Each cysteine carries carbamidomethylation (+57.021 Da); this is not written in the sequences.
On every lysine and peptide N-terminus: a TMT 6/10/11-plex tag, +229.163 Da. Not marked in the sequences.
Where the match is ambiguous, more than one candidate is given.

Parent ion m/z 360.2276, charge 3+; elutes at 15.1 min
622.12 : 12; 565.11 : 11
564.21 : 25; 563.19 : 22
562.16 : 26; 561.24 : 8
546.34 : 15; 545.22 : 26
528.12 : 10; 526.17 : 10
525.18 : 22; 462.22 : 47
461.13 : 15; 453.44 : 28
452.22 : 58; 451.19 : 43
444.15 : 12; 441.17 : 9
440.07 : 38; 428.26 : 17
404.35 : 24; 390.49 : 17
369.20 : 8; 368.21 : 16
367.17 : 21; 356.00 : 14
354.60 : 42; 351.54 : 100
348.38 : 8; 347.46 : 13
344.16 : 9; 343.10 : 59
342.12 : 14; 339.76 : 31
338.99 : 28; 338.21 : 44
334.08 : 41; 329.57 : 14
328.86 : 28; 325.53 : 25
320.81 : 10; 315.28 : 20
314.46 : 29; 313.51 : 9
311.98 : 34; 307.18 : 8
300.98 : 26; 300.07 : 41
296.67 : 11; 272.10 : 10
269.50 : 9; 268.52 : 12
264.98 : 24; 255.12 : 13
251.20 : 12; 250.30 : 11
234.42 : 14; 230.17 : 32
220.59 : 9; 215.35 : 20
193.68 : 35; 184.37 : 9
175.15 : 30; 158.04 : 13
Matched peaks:
mz,ion
175.15,y1
193.68,b1^2
272.10,y2
311.98,y6^2
347.46,y7^2
354.60,precursor-18^3
404.35,b6^2
525.18,y5
526.17,y5 M+1
Possible sequences:
1. RAPVPGPR: 90%
Modifications: only the fixed ones | Elemental formula: C45[13C]4H84N15[15N]O11 | Precursor error: -0.0 ppm | Bonds covered: 5 of 7 | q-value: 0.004 | From protein: Adenosine deaminase domain-containing protein 1 (Adad1, Q5SUE7) | Residues: 9-16

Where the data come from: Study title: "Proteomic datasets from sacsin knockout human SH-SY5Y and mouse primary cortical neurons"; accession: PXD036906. The sample was obtained from Mus musculus. Protease for the digest: trypsin. MS/MS fragmentation: CID. MS2 resolution: low (0.5 m/z tolerance).